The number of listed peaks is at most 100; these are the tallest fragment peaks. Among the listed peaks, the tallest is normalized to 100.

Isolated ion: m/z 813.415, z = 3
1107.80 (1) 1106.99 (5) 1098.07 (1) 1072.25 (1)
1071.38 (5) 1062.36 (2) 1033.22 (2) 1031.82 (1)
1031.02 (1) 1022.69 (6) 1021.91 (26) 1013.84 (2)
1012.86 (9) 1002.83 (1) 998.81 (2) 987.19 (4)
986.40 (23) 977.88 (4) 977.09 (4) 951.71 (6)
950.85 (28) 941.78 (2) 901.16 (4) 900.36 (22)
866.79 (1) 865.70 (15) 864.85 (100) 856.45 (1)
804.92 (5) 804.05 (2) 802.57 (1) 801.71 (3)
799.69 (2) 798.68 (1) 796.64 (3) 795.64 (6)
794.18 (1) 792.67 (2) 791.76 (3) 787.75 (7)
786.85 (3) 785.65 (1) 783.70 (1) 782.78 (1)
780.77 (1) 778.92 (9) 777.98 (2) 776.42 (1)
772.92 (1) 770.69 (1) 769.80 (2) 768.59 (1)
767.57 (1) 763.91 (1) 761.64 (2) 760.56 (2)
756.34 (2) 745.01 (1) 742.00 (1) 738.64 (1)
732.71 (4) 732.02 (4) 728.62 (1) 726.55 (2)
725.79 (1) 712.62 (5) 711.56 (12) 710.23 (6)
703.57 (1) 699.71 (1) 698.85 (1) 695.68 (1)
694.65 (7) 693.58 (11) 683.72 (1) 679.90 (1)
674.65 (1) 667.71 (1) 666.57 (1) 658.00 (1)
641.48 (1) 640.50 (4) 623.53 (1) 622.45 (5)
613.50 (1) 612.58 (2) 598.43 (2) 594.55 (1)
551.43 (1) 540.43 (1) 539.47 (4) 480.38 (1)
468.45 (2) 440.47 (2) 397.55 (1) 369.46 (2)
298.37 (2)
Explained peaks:
864.85  y(14)^2
900.36  y(15)^2 +A
950.85  y(16)^2 +T
986.40  y(17)^2 +A
1021.91  y(18)^2 +A
539.47  b(6)
640.50  b(7) +T
711.56  b(8) +A
622.45  b(7)-H2O
693.58  b(8)-H2O
1012.86  y(18)-H2O^2 or y(18)-NH3^2
540.43  b(6) iso1
623.53  b(7)-H2O iso1
641.48  b(7) iso1
712.62  b(8) iso1
Suggested sequence: LLAVAATAPPDAPNRE(cam)EVFDER
Certainty: very low, 25%
Lower-ranked matches: LLAVAATAPPDAPNREEVFD(cam)ER (very low, 15%); LLAVAATAPPDAPNREEVFDE(cam)R (very low, 15%); LLAVAATAPPDAPNREE(cam)VFDER (very low, 10%)
Measured neutral mass: 2437.223 Da

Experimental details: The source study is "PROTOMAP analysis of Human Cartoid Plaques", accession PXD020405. The sample was prepared from Homo sapiens. Conditions of this sample: material: carotid atherosclerotic plaque tissue; clinical group: carotid atherosclerosis; method: SDS-PAGE in-gel tryptic digest, label-free LC-MS/MS; fraction: gel band 1. The protease used was trypsin. Precursors were fragmented using CID. MS2 resolution: low (0.5 m/z tolerance).